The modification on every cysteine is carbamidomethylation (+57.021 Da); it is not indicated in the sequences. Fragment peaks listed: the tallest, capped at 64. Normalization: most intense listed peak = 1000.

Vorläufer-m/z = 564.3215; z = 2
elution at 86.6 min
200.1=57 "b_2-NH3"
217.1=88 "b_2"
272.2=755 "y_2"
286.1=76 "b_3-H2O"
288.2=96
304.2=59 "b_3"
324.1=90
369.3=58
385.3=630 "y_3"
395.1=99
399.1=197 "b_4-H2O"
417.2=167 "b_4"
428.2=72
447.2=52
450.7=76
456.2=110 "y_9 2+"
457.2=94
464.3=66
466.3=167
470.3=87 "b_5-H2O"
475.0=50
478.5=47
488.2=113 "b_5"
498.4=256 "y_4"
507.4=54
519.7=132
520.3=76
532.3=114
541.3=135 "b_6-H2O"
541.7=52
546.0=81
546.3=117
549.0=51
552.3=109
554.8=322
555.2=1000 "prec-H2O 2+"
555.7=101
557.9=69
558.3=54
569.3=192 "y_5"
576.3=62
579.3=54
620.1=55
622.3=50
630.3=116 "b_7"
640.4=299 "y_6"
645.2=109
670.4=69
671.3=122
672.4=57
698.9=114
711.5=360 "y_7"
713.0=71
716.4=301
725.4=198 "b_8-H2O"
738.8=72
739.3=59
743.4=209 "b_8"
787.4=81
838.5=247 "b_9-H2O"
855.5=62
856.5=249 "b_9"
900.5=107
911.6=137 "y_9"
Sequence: SESIAAALLPR (almost certain)
Molecular formula: C49H86N14O16 | Calculated mass: 1126.6346 Da | Mass error: -5.5 ppm | Bonds covered: 8 of 10 | Protein match: Importin N-terminal domain-containing protein (AB1Y20_006547, A0AB34J0Z6) | Protein positions: 1211-1221 | Protein's organism: Prymnesium parvum | Measured neutral mass: 1126.628 Da | Order not shown by the fragments: S1-E2, P10-R11

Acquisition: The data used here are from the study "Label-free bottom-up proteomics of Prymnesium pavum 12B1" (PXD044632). The sample originates from Prymnesium parvum. Enzyme used for proteolysis: trypsin. Fragmentation was carried out by CID, with Orbitrap Fusion as the instrument. The fragment scans are low resolution (about ±0.5 m/z).